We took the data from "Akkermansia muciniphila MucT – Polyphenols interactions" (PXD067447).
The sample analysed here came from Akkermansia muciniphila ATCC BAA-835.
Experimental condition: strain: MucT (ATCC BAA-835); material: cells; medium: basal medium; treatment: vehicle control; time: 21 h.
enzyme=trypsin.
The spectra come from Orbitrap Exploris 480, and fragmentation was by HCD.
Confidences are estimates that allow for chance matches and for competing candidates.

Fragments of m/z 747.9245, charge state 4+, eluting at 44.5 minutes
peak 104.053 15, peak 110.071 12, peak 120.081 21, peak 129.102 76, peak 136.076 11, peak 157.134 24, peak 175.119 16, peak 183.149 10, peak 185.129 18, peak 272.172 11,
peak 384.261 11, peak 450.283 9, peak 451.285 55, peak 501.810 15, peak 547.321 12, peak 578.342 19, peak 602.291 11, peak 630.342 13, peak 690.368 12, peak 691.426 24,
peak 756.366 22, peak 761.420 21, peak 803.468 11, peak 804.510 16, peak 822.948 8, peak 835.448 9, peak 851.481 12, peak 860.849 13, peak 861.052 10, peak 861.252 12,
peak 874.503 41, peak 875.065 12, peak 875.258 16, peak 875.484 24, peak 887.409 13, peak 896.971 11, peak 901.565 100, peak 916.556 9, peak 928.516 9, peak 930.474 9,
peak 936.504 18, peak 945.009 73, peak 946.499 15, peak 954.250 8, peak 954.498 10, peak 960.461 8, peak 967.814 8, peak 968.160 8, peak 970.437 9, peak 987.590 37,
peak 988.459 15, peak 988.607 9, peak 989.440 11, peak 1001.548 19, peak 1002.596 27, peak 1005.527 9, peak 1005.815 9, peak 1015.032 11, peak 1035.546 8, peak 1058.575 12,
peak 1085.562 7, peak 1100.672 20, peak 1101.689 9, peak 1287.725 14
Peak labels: 175.119 [y_1 +R], 450.283 [y_3 +FK], 578.342 [y_4 +Q], 691.426 [y_5 +L], 804.510 [y_6 +L], 901.565 [y_7 +P], 451.285 [y_7++], 501.810 [y_8++ +T], 1287.725 [y_11 +PGM], 822.948 [y_14++ +KDN], 945.009 [y_16++ +PF], 630.342 [y_16+++], 1001.548 [y_17++ +L], 185.129 [b_2 +AL], 384.261 [b_4 +KA], 761.420 [b_7 +FTE], 874.503 [b_8 +L], 987.590 [b_9 +L], 1100.672 [b_10 +L], 851.481 [b_15++], 928.516 [b_17++ +PG], 936.504 [y_16-NH3++], 157.134 [a_2], 602.291 [int PFKDN], 104.053 [Imm-M], 120.081 [Imm-F]
Proposed peptides: {"ALKAFTELLLPFKDNPGMTPLLQFKR": 0.99}
Elemental formula: C141H226N34O35S
Calculated monoisotopic mass: 2987.6671 Da
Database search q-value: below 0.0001
Taxon: Akkermansia muciniphila